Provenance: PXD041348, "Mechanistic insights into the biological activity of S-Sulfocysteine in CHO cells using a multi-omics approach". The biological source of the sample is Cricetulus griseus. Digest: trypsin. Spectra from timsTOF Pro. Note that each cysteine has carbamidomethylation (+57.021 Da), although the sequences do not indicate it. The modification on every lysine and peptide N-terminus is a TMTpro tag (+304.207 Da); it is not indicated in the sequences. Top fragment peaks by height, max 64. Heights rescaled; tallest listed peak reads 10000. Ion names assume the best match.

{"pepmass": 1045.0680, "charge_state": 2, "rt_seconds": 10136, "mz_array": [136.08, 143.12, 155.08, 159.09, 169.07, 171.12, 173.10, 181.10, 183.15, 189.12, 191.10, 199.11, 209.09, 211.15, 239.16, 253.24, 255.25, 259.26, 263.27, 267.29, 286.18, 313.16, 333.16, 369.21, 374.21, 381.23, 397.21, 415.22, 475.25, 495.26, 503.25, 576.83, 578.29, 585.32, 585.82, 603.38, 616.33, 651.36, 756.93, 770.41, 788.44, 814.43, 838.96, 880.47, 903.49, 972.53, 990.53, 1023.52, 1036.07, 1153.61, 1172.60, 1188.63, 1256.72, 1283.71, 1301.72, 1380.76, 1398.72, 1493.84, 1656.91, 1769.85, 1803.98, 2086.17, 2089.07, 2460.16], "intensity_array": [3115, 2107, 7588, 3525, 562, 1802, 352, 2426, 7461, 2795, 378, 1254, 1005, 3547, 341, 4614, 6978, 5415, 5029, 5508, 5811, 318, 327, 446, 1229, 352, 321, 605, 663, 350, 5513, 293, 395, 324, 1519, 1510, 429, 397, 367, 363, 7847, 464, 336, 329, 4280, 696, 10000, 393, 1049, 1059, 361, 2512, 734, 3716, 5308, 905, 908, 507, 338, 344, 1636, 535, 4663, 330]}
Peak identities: 189.12 (y2); 286.18 (y3); 415.22 (y4); 578.29 (y5); 603.38 (b3); 903.49 (b5); 990.53 (b6); 1188.63 (b8); 1301.72 (b9); 1803.98 (b13); 397.21 (y4-H2O); 770.41 (y7-H2O); 972.53 (b6-H2O); 1283.71 (b9-H2O); 1380.76 (b10-H2O); 1493.84 (b11-H2O); 1656.91 (b12-H2O); 1036.07 (prec-H2O++); 374.21 (PIY internal); 503.25 (PIYE internal); 136.08 (immonium Y); 159.09 (immonium W)
Match: INAWNSPTLPIYEPGL 0.99
Mods: only the fixed ones; Formula: C92[13C]7H150N20[15N]2O27; Share of listed intensity explained: 41%; Backbone bonds with an ion: 9 of 15; Specificity: one end was not made by the enzyme